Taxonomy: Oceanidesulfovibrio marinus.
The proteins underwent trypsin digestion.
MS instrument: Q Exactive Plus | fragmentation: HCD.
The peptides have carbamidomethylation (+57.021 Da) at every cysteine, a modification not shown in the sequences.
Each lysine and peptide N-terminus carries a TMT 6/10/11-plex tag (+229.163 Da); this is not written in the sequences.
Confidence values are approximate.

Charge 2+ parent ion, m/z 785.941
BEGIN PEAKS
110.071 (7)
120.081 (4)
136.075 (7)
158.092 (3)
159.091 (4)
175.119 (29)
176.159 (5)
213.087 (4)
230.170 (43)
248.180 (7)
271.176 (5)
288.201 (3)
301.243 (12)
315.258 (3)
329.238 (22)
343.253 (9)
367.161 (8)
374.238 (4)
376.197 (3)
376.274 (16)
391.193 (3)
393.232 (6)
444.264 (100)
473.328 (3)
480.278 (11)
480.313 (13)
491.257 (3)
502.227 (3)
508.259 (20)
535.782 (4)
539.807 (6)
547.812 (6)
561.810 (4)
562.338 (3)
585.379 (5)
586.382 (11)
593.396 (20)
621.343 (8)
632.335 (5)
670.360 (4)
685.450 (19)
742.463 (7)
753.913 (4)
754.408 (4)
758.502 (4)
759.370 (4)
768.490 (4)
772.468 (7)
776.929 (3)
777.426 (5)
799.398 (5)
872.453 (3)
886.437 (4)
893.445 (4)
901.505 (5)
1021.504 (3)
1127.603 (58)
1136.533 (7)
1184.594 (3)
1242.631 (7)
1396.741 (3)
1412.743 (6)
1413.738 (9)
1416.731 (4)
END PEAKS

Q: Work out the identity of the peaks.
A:
175.12 → y1 +R
288.20 → y2 +L
772.47 → y7
901.51 → y8 +E
1127.60 → y10 +PE
1242.63 → y11 +D
329.24 → b1 +V
444.26 → b2 +D
670.36 → b4 +PE
799.40 → b5 +E
886.44 → b6 +S
1184.59 → b9 +LAN
1396.74 → b11 +VL
158.09 → y1-17
271.18 → y2-17
301.24 → a1
776.93 → p-18^2
777.43 → p-17^2
213.09 → int(DP)
230.17 → tag ion

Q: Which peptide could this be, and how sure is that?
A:
1. VDPEESLANVLR | 90%

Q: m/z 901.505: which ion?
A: That peak, m/z 901.505, is y8: the last 8 residues (ESLANVLR), charge 1+.